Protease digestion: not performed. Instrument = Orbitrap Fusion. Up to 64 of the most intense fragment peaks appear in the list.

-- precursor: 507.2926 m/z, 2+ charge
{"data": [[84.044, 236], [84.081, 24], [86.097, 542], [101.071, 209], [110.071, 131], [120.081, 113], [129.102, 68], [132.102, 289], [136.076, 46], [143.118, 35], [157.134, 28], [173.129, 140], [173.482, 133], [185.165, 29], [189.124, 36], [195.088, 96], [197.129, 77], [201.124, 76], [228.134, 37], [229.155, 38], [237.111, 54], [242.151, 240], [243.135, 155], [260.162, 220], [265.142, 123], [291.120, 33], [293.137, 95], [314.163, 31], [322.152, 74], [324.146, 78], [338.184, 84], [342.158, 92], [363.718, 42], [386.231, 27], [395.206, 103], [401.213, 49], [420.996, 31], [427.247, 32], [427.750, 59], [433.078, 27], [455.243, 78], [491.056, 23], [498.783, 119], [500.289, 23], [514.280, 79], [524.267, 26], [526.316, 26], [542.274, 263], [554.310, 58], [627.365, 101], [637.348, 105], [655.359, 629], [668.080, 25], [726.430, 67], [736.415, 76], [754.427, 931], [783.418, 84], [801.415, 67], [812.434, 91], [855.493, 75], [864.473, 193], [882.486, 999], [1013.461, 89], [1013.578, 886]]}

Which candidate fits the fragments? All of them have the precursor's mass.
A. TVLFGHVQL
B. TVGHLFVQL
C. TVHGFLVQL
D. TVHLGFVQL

TVHGFLVQL, option C. Matched b and y ions per candidate: 6 for A, 7 for B, 9 for C and 7 for D.

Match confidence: 99%
Explained peaks:
132.102  y1
260.162  y2
201.124  b2
338.184  b3
395.206  b4
542.274  b5
655.359  b6
754.427  b7
882.486  b8
242.151  y2-H2O
243.135  y2-NH3
524.267  b5-H2O
637.348  b6-H2O
736.415  b7-H2O
864.473  b8-H2O
173.129  a2
514.280  a5
627.365  a6
726.430  a7
498.783  prec-NH3²⁺
1013.578  prec
195.088  internal HG
228.134  internal VQ
342.158  internal HGF
455.243  internal HGFL
84.044  Imm-Q-NH3
86.097  Imm-L/I
101.071  Imm-Q
110.071  Imm-H
120.081  Imm-F